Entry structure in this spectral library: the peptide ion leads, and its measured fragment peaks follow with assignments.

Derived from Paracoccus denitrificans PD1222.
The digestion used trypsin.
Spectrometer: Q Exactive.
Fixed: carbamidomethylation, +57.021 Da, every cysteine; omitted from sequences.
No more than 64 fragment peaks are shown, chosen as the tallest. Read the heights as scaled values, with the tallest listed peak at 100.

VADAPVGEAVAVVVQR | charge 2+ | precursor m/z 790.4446
110.072 9
119.082 9
129.103 39 internal VG-CO
130.087 9
143.118 40 a2
147.113 12
157.098 49 internal VG
169.134 38 internal PV-CO
171.113 44 b2
175.119 15 y1
183.113 11
187.144 8
197.129 26 internal PV
201.124 12
215.139 18
218.150 22
228.135 95 internal VQ
229.118 16
230.114 36
254.150 8 internal PVG
258.109 13 internal ADA
286.140 89 b3
299.207 17
300.155 13 internal EAV
303.177 8 y2
317.220 9
327.202 15 internal VVQ
329.183 19 a4
343.198 17
357.177 37 b4
367.125 18
383.194 22 internal DAPV
385.135 32
402.246 16 y3
454.229 26 b5
456.246 7
464.289 14
470.263 8
501.315 19 y4
553.299 13 b6
600.385 13 y5
612.359 35 y12++
624.337 7
655.322 14
671.420 42 y6
680.365 12
770.490 28 y7
809.403 9
841.526 40 y8
874.444 21
896.437 25
970.571 19 y9
993.465 9
1010.478 30
1027.591 90 y10
1123.562 27
1126.662 21 y11
1137.512 12
1223.712 100 y12
1234.597 7
1235.586 9
1236.586 11
1252.609 30
1351.677 8
Confidence: near certain, 99%

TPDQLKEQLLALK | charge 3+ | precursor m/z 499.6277
120.081 6
129.103 100 y1-H2O
130.087 58 y1-NH3
133.061 11
136.076 8
147.113 79 y1
153.102 11
157.134 7 internal LA-CO
171.113 39 a2
175.120 5
181.097 4 b2-H2O
185.093 13 internal PD-CO
185.129 7 internal LA
195.113 6
199.108 19 b2
199.181 5 internal LL-CO
213.087 25 internal PD
213.160 6
214.155 6 internal QL-CO
227.066 6
227.176 5 internal LL
242.150 6 internal QL
242.186 9 y2-H2O
244.093 28 internal DQ
258.109 6 internal EQ
260.197 32 y2
270.145 5
288.155 5
296.124 6 b3-H2O
298.212 8 internal LLA
314.135 6 b3
331.234 30 y3
341.146 35 internal PDQ
353.182 7
357.176 5 internal DQL
442.195 6 b4
444.318 25 y4
454.227 15 internal PDQL
460.269 8
462.764 4
465.946 68 y12+++
471.808 9 y8++
512.280 6
519.300 5
527.279 7 b9++
528.345 8 y9++
554.823 5
557.402 17 y5
568.819 4
583.373 12 y10-H2O++
583.864 23 y10-NH3++
592.380 7 y10++
612.371 6
641.381 8 y11-NH3++
649.888 41 y11++
668.431 5 y6-NH3
683.403 6
685.457 10 y6
698.414 28 y12++
796.491 8 y7-H2O
814.503 26 y7
942.601 20 y8
1055.676 8 y9
1136.643 8
Confidence: near certain, 99%

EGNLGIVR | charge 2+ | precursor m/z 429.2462
66.831 5
70.066 14
72.082 52 imm V
73.048 16
75.056 31
84.045 13 imm E-H2O
84.082 12
86.097 91 imm L/I
87.056 14 imm N
88.040 10
91.058 23
102.056 16 a1
110.072 5
115.087 5
120.081 6
129.066 11
129.102 13
130.087 4
136.076 7
141.066 9
147.113 6
149.045 9
158.093 8 y1-NH3
167.056 22
169.061 47 b2-H2O
171.149 7
172.072 4 internal GN
175.072 7
175.119 50 y1
183.113 6
186.088 82
187.072 7 b2
199.144 6
200.139 6
225.043 4
238.083 4
240.134 8
245.125 4
257.162 8 y2-NH3
268.130 5
274.188 30 y2
283.104 57 b3-H2O
285.155 15
301.114 9 b3
341.018 8
351.166 6
359.029 100
368.191 9
375.235 10
387.272 23 y3
402.280 6
408.187 8
412.239 5
436.181 6
444.293 80 y4
453.211 5 b5-H2O
473.320 10
474.303 29
557.379 14 y5
558.331 15
573.373 40
671.425 7 y6
672.440 31
702.319 10
Confidence: near certain, 99%